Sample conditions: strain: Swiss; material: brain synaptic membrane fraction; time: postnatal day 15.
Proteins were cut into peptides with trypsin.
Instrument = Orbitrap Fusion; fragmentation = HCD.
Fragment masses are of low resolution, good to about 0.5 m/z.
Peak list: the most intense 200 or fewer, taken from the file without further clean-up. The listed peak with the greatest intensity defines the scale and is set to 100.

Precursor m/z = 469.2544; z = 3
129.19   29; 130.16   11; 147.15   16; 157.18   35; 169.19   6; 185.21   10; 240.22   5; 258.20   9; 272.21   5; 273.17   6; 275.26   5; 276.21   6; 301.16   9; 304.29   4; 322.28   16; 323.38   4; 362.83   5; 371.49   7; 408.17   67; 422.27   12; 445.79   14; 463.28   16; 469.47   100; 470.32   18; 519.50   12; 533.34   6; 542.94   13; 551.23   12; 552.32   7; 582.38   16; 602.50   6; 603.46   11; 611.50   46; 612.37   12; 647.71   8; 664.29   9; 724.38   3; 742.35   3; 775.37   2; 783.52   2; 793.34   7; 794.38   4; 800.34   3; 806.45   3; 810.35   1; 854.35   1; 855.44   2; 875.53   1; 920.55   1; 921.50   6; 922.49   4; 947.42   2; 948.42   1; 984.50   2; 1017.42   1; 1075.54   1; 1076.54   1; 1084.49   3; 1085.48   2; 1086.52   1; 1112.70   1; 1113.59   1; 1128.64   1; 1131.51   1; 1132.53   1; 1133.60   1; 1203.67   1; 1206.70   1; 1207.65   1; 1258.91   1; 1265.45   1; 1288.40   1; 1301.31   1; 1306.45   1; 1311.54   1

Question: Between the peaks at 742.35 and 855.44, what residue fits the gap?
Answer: The gap equals 113.09 and corresponds to leucine or isoleucine (L/I), which has a residue mass of 113.08.

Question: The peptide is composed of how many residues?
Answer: The peptide has 11 residues.

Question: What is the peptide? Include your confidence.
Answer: ALHYKELEFQK 99%

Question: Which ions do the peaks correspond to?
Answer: 408.17 y9 3+, 611.50 y9 2+, 157.18 a2, 129.19 y1-H2O, 147.15 y1, 322.28 b3, 463.28 parent-H2O 3+, 445.79 y10 3+, 542.94 y8 2+, 551.23 y4, 422.27 y3, 185.21 b2, 258.20 y2-NH3, 664.29 y5, 793.34 y6, 371.49 b6 2+, 533.34 y4-H2O, 276.21 y4 2+, 602.50 y9-H2O 2+, 921.50 y7, 362.83 b6-H2O 2+, 275.26 y2, 304.29 b3-H2O, 922.49 y7 M+1, 794.38 y6 M+1, 1084.49 y8, 742.35 b6, 724.38 b6-H2O, 1085.48 y8 M+1, 775.37 y6-H2O, 855.44 b7, 984.50 b8

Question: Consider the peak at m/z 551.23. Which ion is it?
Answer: Assignment for m/z 551.23: y4, i.e. the last 4 residues (EFQK), charge 1+.

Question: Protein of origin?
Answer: Serine/threonine-protein kinase mTOR (Mtor, Q9JLN9), residues 1396 to 1406.